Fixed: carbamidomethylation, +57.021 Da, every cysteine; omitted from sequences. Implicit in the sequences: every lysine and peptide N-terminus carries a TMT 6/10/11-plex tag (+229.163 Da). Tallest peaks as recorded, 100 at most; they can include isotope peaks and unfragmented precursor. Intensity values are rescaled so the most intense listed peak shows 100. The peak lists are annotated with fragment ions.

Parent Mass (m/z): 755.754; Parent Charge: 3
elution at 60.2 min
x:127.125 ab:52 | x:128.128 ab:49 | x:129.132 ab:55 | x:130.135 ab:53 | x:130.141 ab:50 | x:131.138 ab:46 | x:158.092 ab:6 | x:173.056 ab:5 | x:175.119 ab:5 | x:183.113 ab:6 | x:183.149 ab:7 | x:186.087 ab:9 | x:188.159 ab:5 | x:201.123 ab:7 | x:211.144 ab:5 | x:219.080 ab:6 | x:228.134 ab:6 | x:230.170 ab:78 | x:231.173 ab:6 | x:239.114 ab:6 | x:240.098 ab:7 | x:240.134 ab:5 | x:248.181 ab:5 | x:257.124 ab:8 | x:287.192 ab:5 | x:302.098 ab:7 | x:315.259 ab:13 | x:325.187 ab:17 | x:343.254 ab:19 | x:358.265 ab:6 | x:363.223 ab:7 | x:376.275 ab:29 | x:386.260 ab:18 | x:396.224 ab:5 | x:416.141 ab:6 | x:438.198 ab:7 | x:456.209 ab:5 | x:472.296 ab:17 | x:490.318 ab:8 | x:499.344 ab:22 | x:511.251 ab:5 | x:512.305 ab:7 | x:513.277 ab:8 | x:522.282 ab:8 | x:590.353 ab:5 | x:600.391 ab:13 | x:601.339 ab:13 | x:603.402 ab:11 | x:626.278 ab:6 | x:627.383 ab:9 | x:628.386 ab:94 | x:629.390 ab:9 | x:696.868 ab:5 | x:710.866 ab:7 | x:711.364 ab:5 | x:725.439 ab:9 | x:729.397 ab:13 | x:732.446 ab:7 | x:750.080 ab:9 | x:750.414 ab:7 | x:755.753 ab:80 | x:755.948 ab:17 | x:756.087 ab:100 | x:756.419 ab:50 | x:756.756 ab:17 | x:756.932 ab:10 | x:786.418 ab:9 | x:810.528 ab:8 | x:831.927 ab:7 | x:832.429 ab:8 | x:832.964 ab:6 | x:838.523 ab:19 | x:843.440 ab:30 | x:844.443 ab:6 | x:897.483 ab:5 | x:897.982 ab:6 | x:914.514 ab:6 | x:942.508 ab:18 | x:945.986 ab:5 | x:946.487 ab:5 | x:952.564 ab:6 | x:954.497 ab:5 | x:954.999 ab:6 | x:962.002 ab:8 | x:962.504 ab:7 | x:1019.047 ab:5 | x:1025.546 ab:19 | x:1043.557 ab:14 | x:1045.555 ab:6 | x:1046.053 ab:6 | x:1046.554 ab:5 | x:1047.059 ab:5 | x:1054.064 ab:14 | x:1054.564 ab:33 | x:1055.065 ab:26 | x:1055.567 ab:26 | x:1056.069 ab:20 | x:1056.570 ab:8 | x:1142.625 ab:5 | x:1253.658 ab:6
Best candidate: unknown

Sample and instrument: The sample was prepared from Haliotis discus hannai. The sample: run type: fraction series; material: cerebral ganglion; time of day: 00:00 (group D) and 12:00 (group L) mixed in TMT set. The proteins were cleaved with trypsin. Recorded with HCD fragmentation (instrument: LTQ FT).